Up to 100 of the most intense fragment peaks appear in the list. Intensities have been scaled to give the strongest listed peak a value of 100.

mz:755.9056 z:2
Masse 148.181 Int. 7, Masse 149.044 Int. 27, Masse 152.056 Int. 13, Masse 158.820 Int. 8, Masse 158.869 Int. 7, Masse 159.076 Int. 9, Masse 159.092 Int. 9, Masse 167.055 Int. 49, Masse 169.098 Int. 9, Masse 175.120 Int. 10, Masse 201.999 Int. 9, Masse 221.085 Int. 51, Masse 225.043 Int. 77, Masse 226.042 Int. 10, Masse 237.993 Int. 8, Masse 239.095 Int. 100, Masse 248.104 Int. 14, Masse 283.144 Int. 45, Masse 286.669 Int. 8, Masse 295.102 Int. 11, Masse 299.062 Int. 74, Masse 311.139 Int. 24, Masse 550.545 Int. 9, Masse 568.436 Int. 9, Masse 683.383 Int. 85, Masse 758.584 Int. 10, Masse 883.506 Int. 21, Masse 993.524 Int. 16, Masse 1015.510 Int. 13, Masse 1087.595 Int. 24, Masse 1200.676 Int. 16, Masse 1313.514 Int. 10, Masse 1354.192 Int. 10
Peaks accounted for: 175.120 (y1 +R) | 683.383 (y6) | 883.506 (y8 +TV) | 1087.595 (y10 +GF) | 1200.676 (y11 +L) | 311.139 (b2 +FY) | 283.144 (a2)
Possible sequences:
#1 FYLGFTVPINPSR (very likely)
Modified residues: none | Formula: C73H107N17O18 | Theoretical neutral mass: 1509.7980 Da | Error: -0.9 ppm | Intensity explained: 28% | From protein: F-box domain-containing protein (CELE_Y32B12B.2, Q9XX35) | Position in protein: 247-259 | Organism: Caenorhabditis elegans | Neutral mass: 1509.797 Da | Order taken from the database: F1-Y2, G4-F5, T6-V7, P8-S12

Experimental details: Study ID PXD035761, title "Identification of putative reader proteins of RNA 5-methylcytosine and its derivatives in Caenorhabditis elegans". Sampled organism(s): Caenorhabditis elegans. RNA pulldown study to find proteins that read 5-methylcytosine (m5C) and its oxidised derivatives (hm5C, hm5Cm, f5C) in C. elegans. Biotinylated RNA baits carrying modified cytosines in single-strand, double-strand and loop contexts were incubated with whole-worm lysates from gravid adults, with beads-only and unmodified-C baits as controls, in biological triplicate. Experimental condition: material: whole worm lysate, RNA bait pulldown; time: gravid adult; medium: NGM plates with E. coli HB101. For digestion, trypsin was used. Measurements were performed with Q Exactive as the instrument. These are deconvoluted peaks, so an ion of higher charge, the precursor included, can appear at its 1+ m/z.